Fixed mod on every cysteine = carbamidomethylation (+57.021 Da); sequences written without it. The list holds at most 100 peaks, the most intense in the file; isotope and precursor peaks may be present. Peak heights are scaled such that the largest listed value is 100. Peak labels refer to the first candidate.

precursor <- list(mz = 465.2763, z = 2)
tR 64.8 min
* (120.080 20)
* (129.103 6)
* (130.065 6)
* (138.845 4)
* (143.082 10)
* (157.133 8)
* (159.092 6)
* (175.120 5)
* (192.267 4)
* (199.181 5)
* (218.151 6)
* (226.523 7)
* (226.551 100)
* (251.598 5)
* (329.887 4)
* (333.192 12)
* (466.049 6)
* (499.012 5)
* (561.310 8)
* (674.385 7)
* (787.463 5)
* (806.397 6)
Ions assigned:
m/z 129.103: y1-18
m/z 143.082: b2
m/z 159.092: imm W
m/z 333.192: y2
m/z 561.310: y4
m/z 674.385: y5
m/z 787.463: y6
Matches:
* AALLEVWK [0.98]
Mods: none | Molecular formula: C45H72N10O11 | Precursor mass error: -0.2 ppm | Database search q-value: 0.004 | Order not fixed by the main ion series: E5-V6, W7-K8

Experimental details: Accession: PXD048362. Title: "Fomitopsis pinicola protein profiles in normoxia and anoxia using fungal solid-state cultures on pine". The sample is from Fomitopsis pinicola. Proteins run briefly into SDS-PAGE, excised as a single band, trypsin digested; peptides analysed by LC-MS/MS on an Orbitrap (Q-Exactive HF / Exploris 480). The protease used was trypsin. MS used: Orbitrap Exploris 480.